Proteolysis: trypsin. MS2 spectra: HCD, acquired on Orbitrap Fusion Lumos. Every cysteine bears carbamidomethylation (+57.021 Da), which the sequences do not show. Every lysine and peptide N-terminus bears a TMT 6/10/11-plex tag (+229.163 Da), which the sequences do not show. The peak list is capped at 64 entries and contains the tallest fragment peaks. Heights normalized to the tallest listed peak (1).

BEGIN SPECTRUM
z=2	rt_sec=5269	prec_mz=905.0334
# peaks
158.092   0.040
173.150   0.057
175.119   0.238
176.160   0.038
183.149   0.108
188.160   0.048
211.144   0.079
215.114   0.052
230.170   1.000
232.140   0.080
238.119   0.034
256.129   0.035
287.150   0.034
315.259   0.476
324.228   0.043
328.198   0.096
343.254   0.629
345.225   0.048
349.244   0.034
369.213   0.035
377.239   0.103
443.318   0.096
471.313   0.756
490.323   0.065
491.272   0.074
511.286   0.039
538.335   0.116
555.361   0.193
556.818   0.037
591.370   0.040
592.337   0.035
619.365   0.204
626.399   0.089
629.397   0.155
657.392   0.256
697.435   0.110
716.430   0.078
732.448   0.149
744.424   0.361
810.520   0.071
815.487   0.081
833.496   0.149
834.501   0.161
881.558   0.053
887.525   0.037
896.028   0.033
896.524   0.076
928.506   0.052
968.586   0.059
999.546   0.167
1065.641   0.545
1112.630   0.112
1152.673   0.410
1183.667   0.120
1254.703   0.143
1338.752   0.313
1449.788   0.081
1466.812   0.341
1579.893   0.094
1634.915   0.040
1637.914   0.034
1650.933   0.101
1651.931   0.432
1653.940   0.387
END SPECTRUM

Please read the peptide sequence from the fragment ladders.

Since the precursor at m/z 905.0334 has charge 2+, its neutral mass is 1808.052 Da.

y series | from C-terminus | start H2O + H+ (19.018):
y1 175.119: +156.101 = R
y2 232.140: +57.021 = G
y3 345.225: +113.085 = L/I
y5 555.361: +210.136 = possibly L/I + P (order not shown)
y6 626.399: +71.038 = A
y7 697.435: +71.036 = A
y8 810.520: +113.085 = L/I
y9 881.558: +71.038 = A
y10 968.586: +87.028 = S
y11 1065.641: +97.055 = P
y12 1152.673: +87.032 = S
y13 1338.752: +186.079 = W
y14 1466.812: +128.060 = Q
How far from the last y ion to MH+? 342.25 = L/I with the terminal +229.16

Beginning at a proton (1.007), read the b ions from the N-terminus:
b1 343.254: +342.247 = L/I with the terminal +229.16
b2 471.313: +128.059 = Q
b3 657.392: +186.079 = W
b4 744.424: +87.032 = S
b6 928.506: +184.082 = possibly P + S (order not shown)
b7 999.546: +71.040 = A
b8 1112.630: +113.084 = L/I
b9 1183.667: +71.037 = A
b10 1254.703: +71.036 = A

That gives LQWSPSALAA<210.136>LGR; these steps do not settle the rest. Each L may be isoleucine.

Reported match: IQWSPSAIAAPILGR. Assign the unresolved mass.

- PI: calculated 210.137, observed 210.136
Total: 1808.051 Da calculated, 1808.052 Da from the precursor.

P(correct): 99%
Fragment ions:
158.09,y1-NH3
175.12,y1
183.15,PI-CO internal
211.14,PI internal
215.11,y2-NH3
230.17,tag ion
232.14,y2
238.12,PSA-H2O internal
256.13,PSA internal
315.26,a1
324.23,PIL internal
328.20,y3-NH3
343.25,b1
345.23,y3
369.21,PSAI internal
443.32,a2
471.31,b2
511.29,PSAIAA internal
538.34,y5-NH3
555.36,y5
626.40,y6
629.40,a3
657.39,b3
697.44,y7
716.43,a4
744.42,b4
810.52,y8
881.56,y9
896.03,prec-H2O^2
896.52,prec-NH3^2
928.51,b6
968.59,y10
999.55,b7
1065.64,y11
1112.63,b8
1152.67,y12
1183.67,b9
1254.70,b10
1338.75,y13
1449.79,y14-NH3
1466.81,y14